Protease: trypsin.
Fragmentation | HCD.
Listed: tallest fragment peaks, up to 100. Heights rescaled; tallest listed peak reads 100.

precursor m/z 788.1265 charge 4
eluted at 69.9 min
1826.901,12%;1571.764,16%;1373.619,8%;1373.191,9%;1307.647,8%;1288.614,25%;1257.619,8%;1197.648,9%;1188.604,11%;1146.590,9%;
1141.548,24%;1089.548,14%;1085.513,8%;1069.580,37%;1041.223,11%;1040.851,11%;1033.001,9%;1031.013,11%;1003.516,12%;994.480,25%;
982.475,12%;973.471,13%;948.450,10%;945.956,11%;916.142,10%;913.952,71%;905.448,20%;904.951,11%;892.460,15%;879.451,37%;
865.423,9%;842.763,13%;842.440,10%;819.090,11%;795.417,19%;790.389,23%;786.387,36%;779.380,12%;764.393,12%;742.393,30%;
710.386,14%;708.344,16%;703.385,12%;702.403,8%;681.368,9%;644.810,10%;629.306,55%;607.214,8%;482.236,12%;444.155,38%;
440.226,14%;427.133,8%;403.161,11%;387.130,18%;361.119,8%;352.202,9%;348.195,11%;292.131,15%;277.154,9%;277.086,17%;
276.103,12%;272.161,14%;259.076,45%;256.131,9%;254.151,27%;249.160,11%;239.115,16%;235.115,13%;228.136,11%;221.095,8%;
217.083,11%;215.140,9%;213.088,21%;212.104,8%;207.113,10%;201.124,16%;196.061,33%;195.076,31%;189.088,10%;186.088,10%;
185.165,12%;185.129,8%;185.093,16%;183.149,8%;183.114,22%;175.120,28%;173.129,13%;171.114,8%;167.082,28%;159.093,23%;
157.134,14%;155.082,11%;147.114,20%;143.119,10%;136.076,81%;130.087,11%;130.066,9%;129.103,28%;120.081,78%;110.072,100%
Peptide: EM[Oxidation]QGYAYILTHPGTPSVFFDHIFSGYR
P(correct): 99%
Competing matches: n/a
Modified residues: oxidation on M2; Formula: C147H205N35O41S; Share of listed intensity explained: 61%; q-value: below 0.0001; Neutral mass: 3148.477 Da
Fragment assignments: 110.07 is imm(H) | 120.08 is imm(F) | 136.08 is imm(Y) | 155.08 is PG internal | 167.08 is PS-H2O internal | 175.12 is y1 | 185.09 is PS internal | 186.09 is QG internal | 213.09 is b2-CH4SO | 215.14 is LT internal | 221.10 is GY internal | 239.12 is TH internal | 249.16 is YI-CO internal | 256.13 is PGT internal | 259.08 is b2-H2O | 276.10 is M[Oxidation]Q internal | 277.09 is b2 | 277.15 is YI internal | 292.13 is GYA internal | 348.20 is AYI internal | 352.20 is LTH internal | 387.13 is b3-H2O | 440.23 is y7++ | 444.16 is b4-H2O | 482.24 is y4 | 607.21 is b5-H2O | 629.31 is y5 | 644.81 is y10++ | 742.39 is y6 | 764.39 is y20+++ | 786.39 is y13++ | 842.44 is y22+++ | 865.42 is y15++ | 879.45 is y7 | 904.95 is y16-H2O++ | 905.45 is y16-NH3++ | 913.95 is y16++ | 973.47 is y17-H2O++ | 982.48 is y17++ | 994.48 is y8 | 1033.00 is y18++ | 1085.51 is b9 | 1089.55 is y19++ | 1141.55 is y9 | 1288.61 is y10 | 1373.19 is y24++ | 1571.76 is y13 | 1826.90 is y16